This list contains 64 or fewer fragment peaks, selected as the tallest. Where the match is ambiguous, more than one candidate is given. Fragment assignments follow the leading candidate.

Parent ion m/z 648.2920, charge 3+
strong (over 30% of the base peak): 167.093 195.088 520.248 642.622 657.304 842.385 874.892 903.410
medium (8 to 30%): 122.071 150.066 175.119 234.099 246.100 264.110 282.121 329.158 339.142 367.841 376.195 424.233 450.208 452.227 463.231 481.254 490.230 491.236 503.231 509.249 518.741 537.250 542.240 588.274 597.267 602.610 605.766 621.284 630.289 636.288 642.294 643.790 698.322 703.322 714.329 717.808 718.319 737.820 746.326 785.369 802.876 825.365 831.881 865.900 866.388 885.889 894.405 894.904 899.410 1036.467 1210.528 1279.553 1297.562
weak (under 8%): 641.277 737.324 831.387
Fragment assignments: y1 +R = 175.12 | y4 +GSG = 376.20 | y5 +S = 463.23 | y6 +G = 520.25 | y7 +H = 657.30 | y7^2+ = 329.16 | y8 +Q = 785.37 | y9 +G = 842.39 | y10 +H[Carbamidomethyl] = 1036.47 | y10^2+ = 518.74 | y12 +SS = 1210.53 | y12^2+ = 605.77 | y13 +S = 1297.56 | y14^2+ +H = 717.81 | y15^2+ +G = 746.33 | y16^2+ +L = 802.88 | y17^2+ +G = 831.39 | y18^2+ +S = 874.89 | y19^2+ +G = 903.41 | y19^3+ = 602.61 | b2 +HG = 195.09 | b3 +S = 282.12 | b4 +G = 339.14 | b5 +L = 452.23 | b6 +G = 509.25 | b13^2+ = 643.79 | y9-NH3 = 825.37 | y12-NH3^2+ = 597.27 | y13-H2O = 1279.55 | y15-H2O^2+ = 737.32 | y15-NH3^2+ = 737.82 | y18-H2O^2+ = 865.90 | y18-NH3^2+ = 866.39 | y19-H2O^2+ = 894.41 | y19-NH3^2+ = 894.90 | b3-H2O = 264.11 | b6-H2O = 491.24 | b11-H2O^2+ = 542.24 | b14-H2O^2+ = 703.32 | a2 = 167.09 | a5 = 424.23 | a6 = 481.25 | parent-H2O^3+ = 642.29 | parent-NH3^3+ = 642.62
ID: HGSGLGHSSSH[Carbamidomethyl]GQHGSGSGR 65%

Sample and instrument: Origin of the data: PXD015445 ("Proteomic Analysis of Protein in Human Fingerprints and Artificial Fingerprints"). The material is from Homo sapiens. The protease here was trypsin. How were the spectra acquired? On Q Exactive, using HCD.